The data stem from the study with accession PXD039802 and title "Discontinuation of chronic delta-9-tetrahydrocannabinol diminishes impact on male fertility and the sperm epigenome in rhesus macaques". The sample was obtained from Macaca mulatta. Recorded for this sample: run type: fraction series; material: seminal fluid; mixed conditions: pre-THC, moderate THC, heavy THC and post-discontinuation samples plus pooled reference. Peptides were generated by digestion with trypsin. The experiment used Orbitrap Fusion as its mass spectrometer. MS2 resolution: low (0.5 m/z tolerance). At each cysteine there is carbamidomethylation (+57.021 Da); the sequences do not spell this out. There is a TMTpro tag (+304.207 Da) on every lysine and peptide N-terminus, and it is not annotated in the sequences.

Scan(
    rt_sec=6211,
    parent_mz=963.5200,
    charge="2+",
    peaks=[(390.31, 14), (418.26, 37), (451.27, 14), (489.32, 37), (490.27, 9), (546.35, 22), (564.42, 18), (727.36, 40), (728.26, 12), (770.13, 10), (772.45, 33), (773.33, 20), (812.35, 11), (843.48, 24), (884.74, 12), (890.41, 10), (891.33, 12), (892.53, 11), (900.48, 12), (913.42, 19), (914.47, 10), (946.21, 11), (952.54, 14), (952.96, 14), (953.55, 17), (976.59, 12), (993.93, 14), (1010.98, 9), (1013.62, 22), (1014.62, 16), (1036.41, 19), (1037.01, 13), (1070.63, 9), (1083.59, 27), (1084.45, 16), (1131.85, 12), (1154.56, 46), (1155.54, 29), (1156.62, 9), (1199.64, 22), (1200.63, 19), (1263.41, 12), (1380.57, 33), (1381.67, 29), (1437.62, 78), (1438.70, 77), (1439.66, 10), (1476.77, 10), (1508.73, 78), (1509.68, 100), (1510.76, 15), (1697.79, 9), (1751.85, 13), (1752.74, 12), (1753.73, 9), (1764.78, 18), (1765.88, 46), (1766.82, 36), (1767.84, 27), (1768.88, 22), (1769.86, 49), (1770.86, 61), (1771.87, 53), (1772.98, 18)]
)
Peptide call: LAGPEAGLGEYLFER, probability 0.99
Elemental formula: C82[13C]7H137N19[15N]2O26 | Theoretical neutral mass: 1925.0219 Da | Explained intensity: 55% | Cleavages seen: 12 of 14 | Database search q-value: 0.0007 | Order not fixed by the main ion series: P4-E5, F13-E14
Fragment assignments: [(451.27, "y(3)"), (564.42, "y(4)"), (727.36, "y(5)"), (913.42, "y(7)"), (1083.59, "y(9)"), (1154.56, "y(10)"), (1380.57, "y(12)"), (1437.62, "y(13)"), (1508.73, "y(14)"), (418.26, "b(1)"), (489.32, "b(2)"), (546.35, "b(3)"), (772.45, "b(5)"), (843.48, "b(6)"), (900.48, "b(7)"), (1013.62, "b(8)"), (1070.63, "b(9)"), (1199.64, "b(10)"), (1751.85, "b(14)"), (390.31, "a(1)"), (490.27, "b(2) M+1"), (728.26, "y(5) M+1"), (773.33, "b(5) M+1"), (914.47, "y(7) M+1"), (1014.62, "b(8) M+1"), (1084.45, "y(9) M+1"), (1155.54, "y(10) M+1"), (1200.63, "b(10) M+1"), (1381.67, "y(12) M+1"), (1438.70, "y(13) M+1"), (1752.74, "b(14) M+1")]